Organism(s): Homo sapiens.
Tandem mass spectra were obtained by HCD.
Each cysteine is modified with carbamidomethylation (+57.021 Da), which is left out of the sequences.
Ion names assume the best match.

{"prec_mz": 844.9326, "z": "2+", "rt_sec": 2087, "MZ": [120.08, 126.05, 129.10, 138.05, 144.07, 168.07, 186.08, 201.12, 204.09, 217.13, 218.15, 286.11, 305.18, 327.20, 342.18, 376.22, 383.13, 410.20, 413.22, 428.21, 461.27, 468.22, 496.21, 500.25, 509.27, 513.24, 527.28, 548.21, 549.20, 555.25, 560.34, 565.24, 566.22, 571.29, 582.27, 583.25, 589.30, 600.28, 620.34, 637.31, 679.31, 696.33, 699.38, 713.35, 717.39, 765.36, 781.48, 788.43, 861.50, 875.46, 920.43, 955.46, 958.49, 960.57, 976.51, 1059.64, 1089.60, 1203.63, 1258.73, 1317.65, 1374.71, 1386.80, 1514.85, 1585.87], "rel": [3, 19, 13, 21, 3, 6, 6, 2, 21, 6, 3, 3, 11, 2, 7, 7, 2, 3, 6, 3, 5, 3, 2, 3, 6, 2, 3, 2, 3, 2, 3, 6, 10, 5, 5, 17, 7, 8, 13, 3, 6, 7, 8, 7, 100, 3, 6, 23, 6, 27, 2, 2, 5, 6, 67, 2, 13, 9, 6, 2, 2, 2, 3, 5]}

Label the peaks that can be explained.
717.39 is y7 | 976.51 is y10 | 875.46 is y9 | 788.43 is y8 | 583.25 is b6-17 | 620.34 is y6 | 1089.60 is y11 | 129.10 is y1-18 | 305.18 is y3 | 1203.63 is y12 | 600.28 is b6 | 699.38 is y7-18 | 713.35 is b7 | 696.33 is b7-17 | 376.22 is y4 | 342.18 is int NNI | 413.22 is int APPF | 958.49 is y10-18 | 582.27 is b6-18 | 571.29 is int PPFASA | 120.08 is imm F | 286.11 is int NGN | 500.25 is int PPFAS | 468.22 is b5-18 | 218.15 is y2 | 1374.71 is y14 | 201.12 is b2 | 955.46 is b10-17

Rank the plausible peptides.
LSNGNNITSAPPFASAK [99%]

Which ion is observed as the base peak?
The ion y7 accounts for m/z 717.39: the last 7 residues (PPFASAK), charge 1+.

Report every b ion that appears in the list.
b2, b6 and b7.